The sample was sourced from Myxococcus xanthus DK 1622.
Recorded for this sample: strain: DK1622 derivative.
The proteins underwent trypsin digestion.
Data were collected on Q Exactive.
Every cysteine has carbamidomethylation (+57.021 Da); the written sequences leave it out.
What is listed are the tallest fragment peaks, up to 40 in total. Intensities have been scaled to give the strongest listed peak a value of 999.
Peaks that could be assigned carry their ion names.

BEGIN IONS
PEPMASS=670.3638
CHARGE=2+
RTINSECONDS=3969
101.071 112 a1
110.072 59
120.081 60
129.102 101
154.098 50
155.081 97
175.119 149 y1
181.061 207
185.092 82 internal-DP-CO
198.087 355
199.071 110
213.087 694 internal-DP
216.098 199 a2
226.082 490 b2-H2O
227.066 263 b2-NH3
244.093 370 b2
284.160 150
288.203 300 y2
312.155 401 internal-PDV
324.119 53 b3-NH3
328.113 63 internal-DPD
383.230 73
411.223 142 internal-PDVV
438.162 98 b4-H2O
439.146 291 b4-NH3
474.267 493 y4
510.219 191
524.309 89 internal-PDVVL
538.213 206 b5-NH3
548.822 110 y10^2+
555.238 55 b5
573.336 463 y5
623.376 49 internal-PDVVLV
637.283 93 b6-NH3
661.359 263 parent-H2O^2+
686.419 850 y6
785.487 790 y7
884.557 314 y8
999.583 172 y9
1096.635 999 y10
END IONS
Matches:
- QDPDVVLVGELR, very high
Modified residues: none; Molecular formula: C58H98N16O20; Precursor error: -1.0 ppm; Matched intensity: 86%; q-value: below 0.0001; Observed mass: 1338.713 Da